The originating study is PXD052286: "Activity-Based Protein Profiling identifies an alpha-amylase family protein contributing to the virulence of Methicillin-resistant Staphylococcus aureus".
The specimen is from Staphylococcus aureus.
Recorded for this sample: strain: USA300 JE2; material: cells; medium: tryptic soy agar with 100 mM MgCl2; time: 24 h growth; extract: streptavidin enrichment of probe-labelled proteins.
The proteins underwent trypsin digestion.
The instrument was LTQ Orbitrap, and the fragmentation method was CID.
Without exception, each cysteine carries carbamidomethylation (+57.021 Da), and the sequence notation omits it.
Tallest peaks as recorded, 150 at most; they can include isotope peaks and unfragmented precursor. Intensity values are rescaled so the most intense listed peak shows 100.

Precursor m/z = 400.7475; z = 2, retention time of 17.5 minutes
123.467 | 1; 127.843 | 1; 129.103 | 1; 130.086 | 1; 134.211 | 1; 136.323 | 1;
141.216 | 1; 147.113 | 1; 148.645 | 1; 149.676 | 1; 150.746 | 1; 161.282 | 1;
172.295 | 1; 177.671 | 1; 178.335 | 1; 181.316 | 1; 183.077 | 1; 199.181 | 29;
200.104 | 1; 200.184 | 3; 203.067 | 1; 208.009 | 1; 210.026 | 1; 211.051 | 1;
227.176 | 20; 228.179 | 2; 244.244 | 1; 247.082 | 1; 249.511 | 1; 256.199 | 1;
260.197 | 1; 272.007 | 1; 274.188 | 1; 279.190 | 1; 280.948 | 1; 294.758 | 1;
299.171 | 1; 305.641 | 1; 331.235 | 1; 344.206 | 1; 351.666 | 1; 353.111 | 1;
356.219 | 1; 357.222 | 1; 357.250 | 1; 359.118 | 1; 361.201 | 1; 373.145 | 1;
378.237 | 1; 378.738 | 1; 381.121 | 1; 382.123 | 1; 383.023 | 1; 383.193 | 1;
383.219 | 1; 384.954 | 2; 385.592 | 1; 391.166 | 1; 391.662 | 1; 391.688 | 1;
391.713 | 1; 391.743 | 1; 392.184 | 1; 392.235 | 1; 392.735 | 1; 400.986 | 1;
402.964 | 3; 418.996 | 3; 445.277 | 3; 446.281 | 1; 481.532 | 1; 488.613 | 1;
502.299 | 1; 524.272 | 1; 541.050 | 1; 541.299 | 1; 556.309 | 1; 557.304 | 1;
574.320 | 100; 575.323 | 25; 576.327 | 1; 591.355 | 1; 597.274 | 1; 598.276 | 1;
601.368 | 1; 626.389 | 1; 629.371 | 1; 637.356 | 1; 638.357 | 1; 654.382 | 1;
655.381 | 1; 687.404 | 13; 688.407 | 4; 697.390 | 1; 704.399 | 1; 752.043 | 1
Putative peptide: IIENALK
How sure: very high, 98%
Bonds covered: 6 of 6 | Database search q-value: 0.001 | Observed mass: 799.480 Da | Residues whose order the peaks leave open: none
Marked peaks:
129.103  y(1)-H2O+
130.086  y(1)-NH3+
147.113  y(1)+
199.181  a(2)+
200.184  a(2)+ isotope
227.176  b(2)+
228.179  b(2)+ isotope
260.197  y(2)+
299.171  NAL internal
331.235  y(3)+
344.206  y(6)++
356.219  b(3)+
357.222  b(3)+ isotope
391.743  precursor-H2O++
392.235  precursor-NH3++
392.735  precursor-NH3++ isotope
445.277  y(4)+
446.281  y(4)+ isotope
524.272  b(5)-NH3+
541.299  b(5)+
556.309  y(5)-H2O+
574.320  y(5)+
575.323  y(5)+ isotope
576.327  y(5)+ 2nd isotope
626.389  a(6)+
637.356  b(6)-NH3+
638.357  b(6)-NH3+ isotope
654.382  b(6)+
655.381  b(6)+ isotope
687.404  y(6)+
688.407  y(6)+ isotope